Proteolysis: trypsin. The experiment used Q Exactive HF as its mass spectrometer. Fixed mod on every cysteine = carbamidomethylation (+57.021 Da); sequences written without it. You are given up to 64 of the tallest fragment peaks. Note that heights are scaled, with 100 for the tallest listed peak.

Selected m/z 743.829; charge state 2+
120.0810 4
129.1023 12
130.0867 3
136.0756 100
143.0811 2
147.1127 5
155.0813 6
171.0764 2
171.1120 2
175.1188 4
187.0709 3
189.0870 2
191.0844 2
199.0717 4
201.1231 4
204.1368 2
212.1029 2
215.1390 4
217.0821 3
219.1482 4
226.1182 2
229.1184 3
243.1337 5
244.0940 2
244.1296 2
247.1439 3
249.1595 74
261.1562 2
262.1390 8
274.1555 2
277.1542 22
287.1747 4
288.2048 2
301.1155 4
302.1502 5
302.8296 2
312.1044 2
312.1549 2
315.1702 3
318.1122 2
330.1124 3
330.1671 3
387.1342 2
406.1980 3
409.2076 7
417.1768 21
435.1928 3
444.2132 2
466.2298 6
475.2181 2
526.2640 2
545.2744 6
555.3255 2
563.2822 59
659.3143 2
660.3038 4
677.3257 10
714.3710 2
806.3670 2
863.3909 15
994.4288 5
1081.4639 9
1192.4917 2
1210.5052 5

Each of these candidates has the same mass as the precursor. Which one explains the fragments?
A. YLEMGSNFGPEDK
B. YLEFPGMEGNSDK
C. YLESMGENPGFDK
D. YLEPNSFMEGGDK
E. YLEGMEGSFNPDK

Option C, YLESMGENPGFDK.

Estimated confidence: confident
Fragment annotation:
imm. F 120.08
y1-H2O 129.10
y1-NH3 130.09
imm. Y 136.08
y1 147.11
internal PG 155.08
internal GE 187.07
internal ES-CO 189.09
internal ES-H2O 199.07
internal NP 212.10
internal LE-CO 215.14
internal ES 217.08
internal LE 243.13
internal EN 244.09
y2-H2O 244.13
a2 249.16
y2 262.14
b2 277.15
internal GEN 301.12
internal PGF 302.15
internal LES-H2O 312.15
internal MGE 318.11
internal LES 330.17
b3 406.20
y3 409.21
internal PGFD 417.18
y4 466.23
b4-H2O 475.22
y5-H2O 545.27
y5 563.28
y6-H2O 659.31
y6-NH3 660.30
y6 677.33
y7 806.37
y8 863.39
y9 994.43
y10 1081.46
y11-H2O 1192.49
y11 1210.51